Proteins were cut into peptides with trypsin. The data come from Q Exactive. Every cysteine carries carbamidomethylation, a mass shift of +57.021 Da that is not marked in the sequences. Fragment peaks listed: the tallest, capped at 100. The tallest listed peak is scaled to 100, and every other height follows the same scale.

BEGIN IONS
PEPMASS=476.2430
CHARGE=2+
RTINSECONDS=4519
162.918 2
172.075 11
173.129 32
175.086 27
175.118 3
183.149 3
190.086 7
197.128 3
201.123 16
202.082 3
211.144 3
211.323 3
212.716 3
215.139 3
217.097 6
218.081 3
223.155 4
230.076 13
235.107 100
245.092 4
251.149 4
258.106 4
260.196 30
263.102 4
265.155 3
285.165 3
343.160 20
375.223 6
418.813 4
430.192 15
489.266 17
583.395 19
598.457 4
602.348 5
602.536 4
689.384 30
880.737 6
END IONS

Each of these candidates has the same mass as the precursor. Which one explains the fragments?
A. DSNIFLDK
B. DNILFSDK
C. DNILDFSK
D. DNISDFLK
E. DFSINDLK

Candidate E. Matching the b and y ions to the spectrum gives 2 for A, 2 for B, 2 for C, 4 for D and 6 for E.

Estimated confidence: 99%
Fragment matches: 260.196 y(2); 375.223 y(3); 489.266 y(4); 602.348 y(5); 689.384 y(6); 263.102 b(2); 245.092 b(2)-H2O; 235.107 a(2); 173.129 int. SI-CO; 201.123 int. SI; 202.082 int. ND-CO; 230.076 int. ND; 343.160 int. IND; 430.192 int. SIND